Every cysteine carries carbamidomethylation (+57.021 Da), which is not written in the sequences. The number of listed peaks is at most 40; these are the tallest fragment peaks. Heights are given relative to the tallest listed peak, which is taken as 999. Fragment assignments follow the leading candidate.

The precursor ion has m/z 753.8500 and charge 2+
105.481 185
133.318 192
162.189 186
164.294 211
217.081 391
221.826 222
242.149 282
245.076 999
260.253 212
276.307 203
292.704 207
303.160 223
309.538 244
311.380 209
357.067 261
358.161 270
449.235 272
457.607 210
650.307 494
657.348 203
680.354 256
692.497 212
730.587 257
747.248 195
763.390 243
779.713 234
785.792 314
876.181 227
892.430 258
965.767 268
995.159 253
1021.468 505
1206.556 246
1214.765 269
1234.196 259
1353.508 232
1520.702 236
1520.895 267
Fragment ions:
217.081  a2
245.076  b2
358.161  b3
449.235  y4
650.307  y6
763.390  y7
892.430  y8
1021.468  y9
Candidates, best first:
* DELQEEINSSNTK - 0.99
Theoretical neutral mass: 1505.6845 Da; Share of listed intensity explained: 33%; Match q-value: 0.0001; Source protein: Myosin-9 (MYH9, A0A671YDP7); Position in protein: 1730-1742; Species: Sparus aurata; Order not fixed by the main ion series: D1-E2, N8-S9, S10-K13

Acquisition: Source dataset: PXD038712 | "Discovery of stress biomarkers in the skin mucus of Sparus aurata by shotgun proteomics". Organism of origin: Sparus aurata. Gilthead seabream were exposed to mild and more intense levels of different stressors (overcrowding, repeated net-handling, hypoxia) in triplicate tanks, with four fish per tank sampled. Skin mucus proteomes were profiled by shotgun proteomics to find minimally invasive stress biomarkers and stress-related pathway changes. Sample details: material: skin mucus; treatment: hypoxia. Protein digestion was performed with trypsin. Spectra from Q Exactive.